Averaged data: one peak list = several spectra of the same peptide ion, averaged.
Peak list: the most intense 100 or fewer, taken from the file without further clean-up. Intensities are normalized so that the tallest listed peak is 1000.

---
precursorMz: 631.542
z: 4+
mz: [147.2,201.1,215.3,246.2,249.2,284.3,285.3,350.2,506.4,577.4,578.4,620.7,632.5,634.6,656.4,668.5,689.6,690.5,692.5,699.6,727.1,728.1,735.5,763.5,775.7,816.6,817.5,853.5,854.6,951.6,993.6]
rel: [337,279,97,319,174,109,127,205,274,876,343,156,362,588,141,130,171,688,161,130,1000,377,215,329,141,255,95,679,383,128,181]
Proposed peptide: VLHFHNNMTGDEGAM[+15.9949]YIAEMVK
Posterior probability: 0.60
Competing matches: VLHFHNNM[+15.9949]TGDEGAMYIAEMVK (0.40)
Labelled peaks for the first candidate: 147.2: y1; 246.2: y2; 506.4: y4; 577.4: y5; 690.5: y6; 853.5: y7; 350.2: b3; 249.2: b4^2; 993.6: b8; 727.1: b13^2; 689.6: b12-18^2; 578.4: y5+i; 854.6: y7+i

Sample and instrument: Sample: Zea mays. The fragments were produced by HCD. Fragment m/z values are accurate only to about 0.5.